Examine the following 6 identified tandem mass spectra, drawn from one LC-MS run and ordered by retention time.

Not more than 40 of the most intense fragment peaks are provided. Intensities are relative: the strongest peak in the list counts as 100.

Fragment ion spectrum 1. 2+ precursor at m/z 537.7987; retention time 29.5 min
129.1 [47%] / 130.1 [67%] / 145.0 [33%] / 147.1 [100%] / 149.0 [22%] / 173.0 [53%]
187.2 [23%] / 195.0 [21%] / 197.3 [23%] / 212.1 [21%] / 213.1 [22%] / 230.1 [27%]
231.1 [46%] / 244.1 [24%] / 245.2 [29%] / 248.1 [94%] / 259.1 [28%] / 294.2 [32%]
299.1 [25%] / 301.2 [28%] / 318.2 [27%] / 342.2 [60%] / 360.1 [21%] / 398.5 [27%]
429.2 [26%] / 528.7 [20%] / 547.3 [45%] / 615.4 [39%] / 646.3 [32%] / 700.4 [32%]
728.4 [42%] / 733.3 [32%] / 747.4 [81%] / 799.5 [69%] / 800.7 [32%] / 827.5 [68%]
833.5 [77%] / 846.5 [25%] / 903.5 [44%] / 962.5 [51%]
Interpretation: RANSVSLVTQ (high)
Peak assignments: 147.1 = y1, 248.1 = y2, 547.3 = y5, 646.3 = y6, 733.3 = y7, 342.2 = b3, 429.2 = b4, 615.4 = b6, 728.4 = b7, 827.5 = b8, 230.1 = y2-H2O, 129.1 = a1 or y1-H2O, 528.7 = parent-H2O^2+

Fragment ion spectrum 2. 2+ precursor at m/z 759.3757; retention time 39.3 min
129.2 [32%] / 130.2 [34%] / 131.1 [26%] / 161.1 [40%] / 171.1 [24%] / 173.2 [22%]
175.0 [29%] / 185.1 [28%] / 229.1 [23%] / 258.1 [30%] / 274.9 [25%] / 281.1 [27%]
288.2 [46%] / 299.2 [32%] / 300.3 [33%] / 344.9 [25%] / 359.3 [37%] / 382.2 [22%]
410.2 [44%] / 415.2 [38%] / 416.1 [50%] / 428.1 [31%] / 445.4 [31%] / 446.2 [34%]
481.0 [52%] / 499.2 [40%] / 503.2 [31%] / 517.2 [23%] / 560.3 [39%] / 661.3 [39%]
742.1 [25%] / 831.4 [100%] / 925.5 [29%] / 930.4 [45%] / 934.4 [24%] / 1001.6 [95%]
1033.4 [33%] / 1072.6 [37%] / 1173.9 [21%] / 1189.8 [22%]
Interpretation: SAADTAAVAEAGGGLEK (high)
Peak assignments: 503.2 = y5, 560.3 = y6, 831.4 = y9, 416.1 = y9^2+, 930.4 = y10, 1001.6 = y11, 1072.6 = y12, 344.9 = b4, 517.2 = b6, 129.2 = y1-H2O, 428.1 = b5-H2O, 499.2 = b6-H2O, 446.2 = b5 or y4

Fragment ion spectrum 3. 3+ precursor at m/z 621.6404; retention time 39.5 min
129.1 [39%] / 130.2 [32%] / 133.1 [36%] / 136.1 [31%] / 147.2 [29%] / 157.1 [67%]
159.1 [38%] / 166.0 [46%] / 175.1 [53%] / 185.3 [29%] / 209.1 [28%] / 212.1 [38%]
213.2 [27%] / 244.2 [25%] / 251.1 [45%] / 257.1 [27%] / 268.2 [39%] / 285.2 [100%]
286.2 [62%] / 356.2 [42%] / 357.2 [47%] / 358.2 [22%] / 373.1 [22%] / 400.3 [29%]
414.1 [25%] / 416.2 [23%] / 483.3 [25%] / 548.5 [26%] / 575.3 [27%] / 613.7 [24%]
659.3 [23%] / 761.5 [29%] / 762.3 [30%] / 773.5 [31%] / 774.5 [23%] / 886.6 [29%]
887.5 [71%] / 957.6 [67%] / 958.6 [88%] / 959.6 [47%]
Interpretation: LADKGWQAAC(cam)ASDSALAK (fairly high)
Peak assignments: 147.2 = y1, 762.3 = y8, 185.3 = b2, 129.1 = y1-H2O, 157.1 = a2, 400.3 = b7^2+ or a4, 159.1 = W immonium

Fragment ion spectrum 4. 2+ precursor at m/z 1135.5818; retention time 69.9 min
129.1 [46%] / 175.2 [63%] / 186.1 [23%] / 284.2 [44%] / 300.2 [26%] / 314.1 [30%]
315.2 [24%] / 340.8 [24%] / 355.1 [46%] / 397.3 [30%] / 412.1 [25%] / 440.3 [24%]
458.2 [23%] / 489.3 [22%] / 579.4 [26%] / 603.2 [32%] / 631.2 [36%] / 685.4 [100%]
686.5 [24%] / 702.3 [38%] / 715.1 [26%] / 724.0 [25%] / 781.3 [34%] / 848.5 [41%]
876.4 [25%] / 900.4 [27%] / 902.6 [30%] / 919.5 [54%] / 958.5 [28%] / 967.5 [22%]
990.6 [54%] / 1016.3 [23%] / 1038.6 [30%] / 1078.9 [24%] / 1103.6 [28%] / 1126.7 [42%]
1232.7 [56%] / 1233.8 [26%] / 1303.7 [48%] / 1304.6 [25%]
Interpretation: APADLYAAGHAELAAYPSVQVR (high)
Peak assignments: 175.2 = y1, 685.4 = y6, 848.5 = y7, 919.5 = y8, 990.6 = y9, 1103.6 = y10, 1232.7 = y11, 1303.7 = y12, 958.5 = y18^2+, 1016.3 = y19^2+, 355.1 = b4, 631.2 = b6, 702.3 = b7, 967.5 = b10, 1038.6 = b11, 440.3 = a5, 1126.7 = parent-H2O^2+, 686.5 = y6 iso1, 1233.8 = y11 iso1, 1304.6 = y12 iso1

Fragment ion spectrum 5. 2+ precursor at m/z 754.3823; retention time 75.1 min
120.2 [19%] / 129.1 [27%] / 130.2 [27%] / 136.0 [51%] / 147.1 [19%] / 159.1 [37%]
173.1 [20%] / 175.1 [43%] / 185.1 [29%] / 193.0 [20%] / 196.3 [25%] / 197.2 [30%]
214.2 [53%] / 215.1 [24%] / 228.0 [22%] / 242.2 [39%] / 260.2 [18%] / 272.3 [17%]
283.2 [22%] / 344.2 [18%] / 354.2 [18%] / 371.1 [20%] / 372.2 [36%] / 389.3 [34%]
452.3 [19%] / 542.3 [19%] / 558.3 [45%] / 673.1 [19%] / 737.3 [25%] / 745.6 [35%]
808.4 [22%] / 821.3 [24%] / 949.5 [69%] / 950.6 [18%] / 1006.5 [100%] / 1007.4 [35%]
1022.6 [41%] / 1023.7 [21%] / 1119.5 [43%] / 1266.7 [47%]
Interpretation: QLFLGGASGMELER (fairly high)
Peak assignments: 175.1 = y1, 821.3 = y7, 949.5 = y9, 1006.5 = y10, 1119.5 = y11, 1266.7 = y12, 242.2 = b2, 389.3 = b3, 371.1 = b3-H2O, 372.2 = b3-NH3, 542.3 = b5-NH3, 214.2 = a2, 745.6 = parent-H2O^2+, 120.2 = F immonium, 950.6 = y9 iso1, 1007.4 = y10 iso1

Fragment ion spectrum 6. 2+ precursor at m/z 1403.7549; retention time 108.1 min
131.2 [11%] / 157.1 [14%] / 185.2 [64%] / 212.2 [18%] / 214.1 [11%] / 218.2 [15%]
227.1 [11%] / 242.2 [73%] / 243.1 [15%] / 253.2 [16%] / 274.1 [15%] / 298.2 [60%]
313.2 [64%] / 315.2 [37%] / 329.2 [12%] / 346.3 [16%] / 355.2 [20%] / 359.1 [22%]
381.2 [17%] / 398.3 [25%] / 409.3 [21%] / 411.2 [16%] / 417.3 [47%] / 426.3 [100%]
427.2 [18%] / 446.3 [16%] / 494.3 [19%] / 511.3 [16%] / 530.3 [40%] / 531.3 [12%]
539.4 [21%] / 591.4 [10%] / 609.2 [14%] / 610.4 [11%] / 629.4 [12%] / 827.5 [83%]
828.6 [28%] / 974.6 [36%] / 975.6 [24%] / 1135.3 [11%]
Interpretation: LALQIPNFSYGTGVEELFPTVIAQAK (fairly high)
Peak assignments: 218.2 = y2, 346.3 = y3, 417.3 = y4, 530.3 = y5, 629.4 = y6, 827.5 = y8, 974.6 = y9, 185.2 = b2, 298.2 = b3, 426.3 = b4, 539.4 = b5, 329.2 = y3-NH3, 409.3 = b4-NH3, 157.1 = a2, 398.3 = a4, 511.3 = a5, 427.2 = b4 iso1, 531.3 = y5 iso1, 828.6 = y8 iso1, 975.6 = y9 iso1

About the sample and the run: Organism(s): Mycolicibacterium smegmatis. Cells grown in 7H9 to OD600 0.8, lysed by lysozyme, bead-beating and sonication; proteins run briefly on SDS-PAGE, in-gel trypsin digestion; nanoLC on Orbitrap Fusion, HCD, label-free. Experimental condition: material: whole cells; medium: Middlebrook 7H9; time: mid-exponential phase (OD600 0.8); genotype: nagA deletion mutant. The proteins had been digested by trypsin. The data come from Orbitrap Fusion. Fragment tolerance: 0.5 m/z.